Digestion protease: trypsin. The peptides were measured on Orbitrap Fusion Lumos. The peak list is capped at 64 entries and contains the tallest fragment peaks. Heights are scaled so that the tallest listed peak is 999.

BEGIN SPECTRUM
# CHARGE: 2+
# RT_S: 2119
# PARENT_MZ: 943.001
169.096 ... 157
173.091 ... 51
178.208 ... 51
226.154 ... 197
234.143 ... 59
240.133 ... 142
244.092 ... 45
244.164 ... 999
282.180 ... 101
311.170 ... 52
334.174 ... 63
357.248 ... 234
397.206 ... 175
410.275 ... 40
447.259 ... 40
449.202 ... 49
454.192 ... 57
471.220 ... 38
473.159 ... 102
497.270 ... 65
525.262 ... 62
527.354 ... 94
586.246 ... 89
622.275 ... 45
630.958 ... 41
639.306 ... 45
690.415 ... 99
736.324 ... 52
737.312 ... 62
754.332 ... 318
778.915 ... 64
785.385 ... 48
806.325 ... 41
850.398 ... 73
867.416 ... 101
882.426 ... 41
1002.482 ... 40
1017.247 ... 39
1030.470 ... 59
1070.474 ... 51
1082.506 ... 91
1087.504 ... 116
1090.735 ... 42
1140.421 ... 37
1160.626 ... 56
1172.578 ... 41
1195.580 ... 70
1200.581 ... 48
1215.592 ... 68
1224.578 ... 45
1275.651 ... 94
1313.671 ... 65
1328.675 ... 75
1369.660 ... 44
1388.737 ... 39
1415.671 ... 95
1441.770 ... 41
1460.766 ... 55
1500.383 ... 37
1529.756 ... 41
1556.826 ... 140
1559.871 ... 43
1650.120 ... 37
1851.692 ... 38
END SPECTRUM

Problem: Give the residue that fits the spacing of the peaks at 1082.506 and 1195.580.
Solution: The two peaks differ by 113.074; this matches leucine or isoleucine (L/I), residue mass 113.084.

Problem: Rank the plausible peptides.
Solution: AEKPALDQNDIYGILPK (high)

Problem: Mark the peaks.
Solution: 169.096 [internal-PA], 173.091 [a2], 226.154 [y2-H2O], 244.092 [internal-DQ], 244.164 [y2], 282.180 [internal-PAL], 311.170 [b3-H2O], 334.174 [internal-IYG], 357.248 [y3], 397.206 [internal-PALD], 410.275 [internal-KPAL], 447.259 [internal-IYGI], 449.202 [internal-DIYG], 471.220 [internal-LDQN], 473.159 [internal-DQND], 497.270 [b5], 525.262 [internal-PALDQ], 527.354 [y5], 639.306 [internal-PALDQN], 690.415 [y6], 778.915 [y14²⁺], 1082.506 [b10], 1160.626 [y10], 1195.580 [b11], 1275.651 [y11], 1388.737 [y12], 1415.671 [b13], 1441.770 [y13-H2O], 1556.826 [y14]

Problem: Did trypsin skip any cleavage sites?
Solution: None present.

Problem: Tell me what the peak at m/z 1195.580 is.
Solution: m/z 1195.580 is b11: the first 11 residues (AEKPALDQNDI), charge 1+.